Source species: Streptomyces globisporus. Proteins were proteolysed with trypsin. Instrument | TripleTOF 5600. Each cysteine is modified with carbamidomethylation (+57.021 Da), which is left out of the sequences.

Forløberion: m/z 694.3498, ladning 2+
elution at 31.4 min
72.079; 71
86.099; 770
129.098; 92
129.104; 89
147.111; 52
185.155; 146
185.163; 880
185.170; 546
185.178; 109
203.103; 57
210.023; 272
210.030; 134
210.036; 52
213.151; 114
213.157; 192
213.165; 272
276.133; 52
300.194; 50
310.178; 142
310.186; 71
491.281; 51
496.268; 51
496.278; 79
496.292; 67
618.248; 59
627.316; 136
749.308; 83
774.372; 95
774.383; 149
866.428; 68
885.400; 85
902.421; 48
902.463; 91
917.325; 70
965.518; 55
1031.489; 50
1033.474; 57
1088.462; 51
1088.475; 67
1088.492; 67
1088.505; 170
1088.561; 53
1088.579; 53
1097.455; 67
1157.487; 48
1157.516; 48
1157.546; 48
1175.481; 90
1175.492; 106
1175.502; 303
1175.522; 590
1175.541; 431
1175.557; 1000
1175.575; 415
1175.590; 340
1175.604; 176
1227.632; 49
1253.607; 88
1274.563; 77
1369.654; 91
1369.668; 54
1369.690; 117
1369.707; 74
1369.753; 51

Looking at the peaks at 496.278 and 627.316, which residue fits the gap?
The gap is 131.038, which matches methionine (M), residue mass 131.040.

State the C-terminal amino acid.
It is lysine (K).

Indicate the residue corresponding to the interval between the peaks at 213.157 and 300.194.
Spacing 87.037 -> serine (S), residue mass 87.032.

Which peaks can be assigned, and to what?
185.163 (a2), 86.099 (Imm-L/I), 1175.541 (y10), 213.157 (b2), 1088.505 (y9), 774.383 (y6), 310.178 (y2), 627.316 (y5), 885.400 (y7-NH3), 496.278 (y4), 72.079 (Imm-V), 147.111 (y1), 1031.489 (y8), 300.194 (b3), 1157.516 (y10-H2O)

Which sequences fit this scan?
IVSGEQFMSVYK
Match confidence: 99%
Could also be: -